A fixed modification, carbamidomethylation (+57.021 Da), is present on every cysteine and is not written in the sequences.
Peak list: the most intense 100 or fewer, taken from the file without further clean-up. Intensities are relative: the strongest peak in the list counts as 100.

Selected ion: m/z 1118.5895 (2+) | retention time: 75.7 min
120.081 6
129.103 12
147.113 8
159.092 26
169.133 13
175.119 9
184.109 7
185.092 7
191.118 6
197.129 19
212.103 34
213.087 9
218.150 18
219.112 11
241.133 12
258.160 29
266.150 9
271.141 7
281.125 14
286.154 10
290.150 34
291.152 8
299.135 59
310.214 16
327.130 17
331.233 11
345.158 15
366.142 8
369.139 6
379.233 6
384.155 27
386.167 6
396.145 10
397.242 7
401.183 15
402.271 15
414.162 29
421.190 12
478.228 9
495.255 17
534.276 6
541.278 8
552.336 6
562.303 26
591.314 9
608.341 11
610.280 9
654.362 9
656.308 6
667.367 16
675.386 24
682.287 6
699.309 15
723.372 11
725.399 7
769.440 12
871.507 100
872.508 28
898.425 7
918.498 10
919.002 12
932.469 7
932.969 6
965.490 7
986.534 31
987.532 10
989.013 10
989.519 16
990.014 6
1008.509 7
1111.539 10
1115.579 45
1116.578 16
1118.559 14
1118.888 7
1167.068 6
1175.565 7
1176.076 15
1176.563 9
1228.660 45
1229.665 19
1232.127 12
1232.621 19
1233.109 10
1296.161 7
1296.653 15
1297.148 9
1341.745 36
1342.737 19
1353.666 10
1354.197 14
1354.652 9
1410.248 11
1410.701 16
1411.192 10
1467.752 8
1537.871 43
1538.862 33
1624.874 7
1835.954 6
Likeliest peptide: WVDPNSPVLLEDPVLCALAK
Assignment confidence: 99%
Modifications: only the fixed ones
Calculated monoisotopic mass: 2235.1609 Da
Error: +1.6 ppm
Explained intensity: 60%
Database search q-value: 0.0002
Precursor neutral mass: 2235.164 Da
Order taken from the database: W1-V2, P4-S6, P7-V8, P13-V14
Fragment ions:
129.103  y1-18
147.113  y1
159.092  immonium W
218.150  y2
258.160  a2
281.125  internal PNS-18
286.154  b2
299.135  internal PNS
310.214  internal PVL
327.130  internal DPN
331.233  y3
345.158  internal LCA
397.242  internal SPVL
401.183  b3
402.271  y4
414.162  internal DPNS
495.255  internal PNSPV
541.278  internal PVLCA
552.336  internal PVLLE
562.303  y5
608.341  internal PNSPVL
654.362  internal PVLCAL
667.367  internal PVLLED
675.386  y6
682.287  b6-17
699.309  b6
769.440  y14(2+)
871.507  y8
872.508  y8 iso1
918.498  y17(2+)
919.002  y17(2+) iso1
986.534  y9
987.532  y9 iso1
1008.509  b9
1115.579  y10
1116.578  y10 iso1
1228.660  y11
1229.665  y11 iso1
1341.745  y12
1342.737  y12 iso1
1537.871  y14
1538.862  y14 iso1

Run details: The biological source of the sample is Homo sapiens. Sample details: run type: fraction series; material: kidney cortex biopsy, pooled; fraction: gel slice 16. The peptides result from digestion with trypsin. MS instrument: Q Exactive HF.